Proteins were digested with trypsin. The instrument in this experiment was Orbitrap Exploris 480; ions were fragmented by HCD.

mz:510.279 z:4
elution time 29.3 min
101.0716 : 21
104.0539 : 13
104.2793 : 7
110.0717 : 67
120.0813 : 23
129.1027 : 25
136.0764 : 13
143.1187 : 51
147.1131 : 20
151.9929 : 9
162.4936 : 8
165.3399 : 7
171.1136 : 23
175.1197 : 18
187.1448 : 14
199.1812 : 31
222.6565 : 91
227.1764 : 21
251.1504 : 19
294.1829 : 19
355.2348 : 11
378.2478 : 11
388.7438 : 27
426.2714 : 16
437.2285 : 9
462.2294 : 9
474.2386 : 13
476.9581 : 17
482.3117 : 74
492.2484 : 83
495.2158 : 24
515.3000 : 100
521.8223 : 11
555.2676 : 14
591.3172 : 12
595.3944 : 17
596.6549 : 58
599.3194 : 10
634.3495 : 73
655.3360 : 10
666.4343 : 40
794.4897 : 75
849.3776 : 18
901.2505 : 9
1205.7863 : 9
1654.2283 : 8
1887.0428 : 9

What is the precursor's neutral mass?
Using (m/z − 1.00728) × 4, the mass is 2037.087 Da.

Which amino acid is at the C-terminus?
R, arginine.

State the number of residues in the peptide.
It has 17 residues.

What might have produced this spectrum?
1. HIEDDRVMLVTLGDLRR - 0.99

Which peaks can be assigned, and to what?
imm. M at 104.0539; imm. H at 110.0717; internal LG-28 at 143.1187; internal LG at 171.1136; y1 at 175.1197; y3(2+) at 222.6565; b2 at 251.1504; b11(3+) at 437.2285; y12(3+) at 476.9581; b4 at 495.2158; y13(3+) at 515.3000; y9(2+) at 521.8223; b9(2+) at 555.2676; y15(3+) at 596.6549; y5-17 at 599.3194; y16(3+) at 634.3495; b11(2+) at 655.3360